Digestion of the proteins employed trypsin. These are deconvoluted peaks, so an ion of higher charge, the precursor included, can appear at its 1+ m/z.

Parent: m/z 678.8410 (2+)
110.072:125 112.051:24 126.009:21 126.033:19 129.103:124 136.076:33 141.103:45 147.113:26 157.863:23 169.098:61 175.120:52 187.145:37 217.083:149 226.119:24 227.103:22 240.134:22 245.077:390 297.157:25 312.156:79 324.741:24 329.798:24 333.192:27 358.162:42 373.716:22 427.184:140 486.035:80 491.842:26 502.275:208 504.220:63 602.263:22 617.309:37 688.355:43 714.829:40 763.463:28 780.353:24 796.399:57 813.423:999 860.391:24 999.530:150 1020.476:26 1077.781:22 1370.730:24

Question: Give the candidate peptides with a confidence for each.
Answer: DEISVPVDVNNR
Confidence: 0.99

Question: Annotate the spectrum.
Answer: y_1 = 175.120, y_4 = 502.275, y_5 = 617.309, y_7 = 813.423, y_9 = 999.530, b_2 = 245.077, b_3 = 358.162, y_7-NH3 = 796.399, b_4-H2O = 427.184, a_2 = 217.083, internal-PVD = 312.156

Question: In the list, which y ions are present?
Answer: y1, y4, y5, y7 and y9.

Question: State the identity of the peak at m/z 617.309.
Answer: Ion y_5 is the peak at m/z 617.309: the last 5 residues (DVNNR), charge 1+.

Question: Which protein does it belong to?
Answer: T-complex protein 1 subunit gamma (A0A913YNL1), residues 135 to 146.